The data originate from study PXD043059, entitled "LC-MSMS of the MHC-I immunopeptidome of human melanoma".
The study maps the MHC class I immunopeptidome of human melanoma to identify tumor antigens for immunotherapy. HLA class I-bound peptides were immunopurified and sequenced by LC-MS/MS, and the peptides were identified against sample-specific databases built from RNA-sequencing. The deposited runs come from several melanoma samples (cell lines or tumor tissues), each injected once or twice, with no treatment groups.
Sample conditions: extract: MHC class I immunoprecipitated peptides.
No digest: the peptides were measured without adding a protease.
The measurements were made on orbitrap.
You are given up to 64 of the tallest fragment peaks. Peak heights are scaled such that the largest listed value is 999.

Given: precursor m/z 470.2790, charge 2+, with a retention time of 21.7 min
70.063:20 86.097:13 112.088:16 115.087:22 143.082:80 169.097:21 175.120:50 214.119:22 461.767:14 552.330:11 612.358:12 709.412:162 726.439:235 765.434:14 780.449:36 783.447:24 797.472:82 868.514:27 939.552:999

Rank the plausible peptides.
* AAAPGQLRR (99%)

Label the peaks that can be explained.
p (939.55) | y(6) (726.44) | y(6)-NH3 (709.41) | y(7) (797.47) | b(2) (143.08) | y(1) (175.12) | y(7)-NH3 (780.45) | y(8) (868.51) | a(2) (115.09) | b(3) (214.12) | internal AP (169.10) | imm R-NH3 (112.09) | b(8) (765.43) | p-NH3 2+ (461.77) | imm L/I (86.10) | y(5)-NH3 (612.36) | internal PGQLR (552.33)